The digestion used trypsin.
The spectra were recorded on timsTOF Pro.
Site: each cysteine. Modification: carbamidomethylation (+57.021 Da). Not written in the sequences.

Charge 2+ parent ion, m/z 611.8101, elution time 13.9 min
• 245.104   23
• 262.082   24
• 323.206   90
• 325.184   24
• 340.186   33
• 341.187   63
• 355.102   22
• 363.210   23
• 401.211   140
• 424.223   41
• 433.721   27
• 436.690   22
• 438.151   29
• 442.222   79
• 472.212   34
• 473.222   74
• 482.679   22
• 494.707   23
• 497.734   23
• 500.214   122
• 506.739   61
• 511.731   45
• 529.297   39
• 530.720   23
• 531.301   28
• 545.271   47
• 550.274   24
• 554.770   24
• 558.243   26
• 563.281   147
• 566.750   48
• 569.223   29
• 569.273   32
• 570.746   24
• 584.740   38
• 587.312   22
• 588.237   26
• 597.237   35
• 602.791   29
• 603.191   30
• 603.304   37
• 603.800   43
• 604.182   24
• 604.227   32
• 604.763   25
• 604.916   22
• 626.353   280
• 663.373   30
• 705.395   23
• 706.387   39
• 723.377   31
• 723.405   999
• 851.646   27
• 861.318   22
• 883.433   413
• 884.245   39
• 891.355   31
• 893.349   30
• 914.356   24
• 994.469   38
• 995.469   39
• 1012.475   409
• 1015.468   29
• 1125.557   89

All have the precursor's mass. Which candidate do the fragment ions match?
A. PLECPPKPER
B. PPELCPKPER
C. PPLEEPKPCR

Candidate A.

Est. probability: 99%
What each peak is:
int. PPK	323.206
b3	340.186
y3	401.211
y7++	442.222
y8-H2O++	497.734
b4	500.214
y8++	506.739
y4	529.297
y9-NH3++	554.770
y9++	563.281
y5	626.353
y6-H2O	705.395
y6	723.405
y7	883.433
y8-H2O	994.469
y8-H2O M+1	995.469
y8	1012.475
y9	1125.557